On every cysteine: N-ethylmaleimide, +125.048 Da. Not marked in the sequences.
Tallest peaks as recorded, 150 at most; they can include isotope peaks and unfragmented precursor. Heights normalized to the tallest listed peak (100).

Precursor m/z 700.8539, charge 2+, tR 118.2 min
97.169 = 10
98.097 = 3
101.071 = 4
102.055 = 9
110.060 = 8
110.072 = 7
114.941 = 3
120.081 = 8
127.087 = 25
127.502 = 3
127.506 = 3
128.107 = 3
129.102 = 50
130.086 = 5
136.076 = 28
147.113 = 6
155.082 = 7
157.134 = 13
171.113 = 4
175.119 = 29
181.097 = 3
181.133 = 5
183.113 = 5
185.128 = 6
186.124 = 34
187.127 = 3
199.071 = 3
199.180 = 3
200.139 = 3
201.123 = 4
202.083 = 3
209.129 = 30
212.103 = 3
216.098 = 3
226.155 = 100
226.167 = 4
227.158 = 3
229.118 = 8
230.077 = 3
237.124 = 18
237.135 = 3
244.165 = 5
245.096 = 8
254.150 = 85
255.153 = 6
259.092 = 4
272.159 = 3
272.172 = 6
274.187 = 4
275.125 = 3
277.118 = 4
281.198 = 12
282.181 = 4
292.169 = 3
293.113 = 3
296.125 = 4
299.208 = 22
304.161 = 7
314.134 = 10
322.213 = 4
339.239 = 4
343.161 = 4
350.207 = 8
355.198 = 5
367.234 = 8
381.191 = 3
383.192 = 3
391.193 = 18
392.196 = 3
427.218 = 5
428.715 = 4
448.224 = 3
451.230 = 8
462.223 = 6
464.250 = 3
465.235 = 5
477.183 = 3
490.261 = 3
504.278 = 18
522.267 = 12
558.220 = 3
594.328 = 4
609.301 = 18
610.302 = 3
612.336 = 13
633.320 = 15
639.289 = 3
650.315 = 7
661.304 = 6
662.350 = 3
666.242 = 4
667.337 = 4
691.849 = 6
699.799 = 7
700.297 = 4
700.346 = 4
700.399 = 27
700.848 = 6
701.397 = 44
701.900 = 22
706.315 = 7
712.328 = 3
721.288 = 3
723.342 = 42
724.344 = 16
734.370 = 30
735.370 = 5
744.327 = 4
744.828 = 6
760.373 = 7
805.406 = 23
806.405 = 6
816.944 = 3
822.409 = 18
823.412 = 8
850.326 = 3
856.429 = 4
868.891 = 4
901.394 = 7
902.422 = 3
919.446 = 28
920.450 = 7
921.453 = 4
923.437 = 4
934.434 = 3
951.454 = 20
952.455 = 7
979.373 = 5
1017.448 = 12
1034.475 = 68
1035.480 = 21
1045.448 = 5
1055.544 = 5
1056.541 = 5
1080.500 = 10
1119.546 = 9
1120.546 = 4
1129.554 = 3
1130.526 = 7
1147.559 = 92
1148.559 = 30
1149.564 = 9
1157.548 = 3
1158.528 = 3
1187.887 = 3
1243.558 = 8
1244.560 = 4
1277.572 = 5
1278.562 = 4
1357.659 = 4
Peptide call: [+26.0157]-QVIDNATEISER (prob. 70%)
Labelled peaks: 175.12 y1 +R, 304.16 y2 +E, 391.19 y3 +S, 504.28 y4 +I, 633.32 y5 +E, 734.37 y6 +T, 805.41 y7 +A, 919.45 y8 +N, 1034.48 y9 +D, 1147.56 y10 +I, 155.08 b1 +[+26.0157]-Q, 254.15 b2 +V, 367.23 b3 +I, 667.34 b6 +DNA, 902.42 y8-NH3, 1017.45 y9-NH3, 1129.55 y10-H2O, 1130.53 y10-NH3, 237.12 b2-NH3, 350.21 b3-NH3, 464.25 b4-H2O, 465.24 b4-NH3, 650.32 b6-NH3, 127.09 a1, 226.16 a2, 339.24 a3, 691.85 parent-H2O^2, 183.11 internal-IS-H2O, 201.12 internal-IS, 202.08 internal-DN-CO, 229.12 internal-ID, 230.08 internal-DN, 343.16 internal-IDN, 101.07 immonium Q, 102.06 immonium E, 227.16 a2 isotope, 255.15 b2 isotope, 392.20 y3 isotope, 735.37 y6 isotope, 806.41 y7 isotope, 920.45 y8 isotope, 921.45 y8 2nd isotope, 1035.48 y9 isotope, 1148.56 y10 isotope, 1149.56 y10 2nd isotope

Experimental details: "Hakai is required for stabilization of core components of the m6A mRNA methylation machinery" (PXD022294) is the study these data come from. Taxonomy: Drosophila melanogaster. Recorded for this sample: strain: S2R+; material: cells; genotype: control knockdown (lacZ dsRNA). Peptides were produced with trypsin as the protease. Fragmentation by HCD; spectra measured on Q Exactive Plus.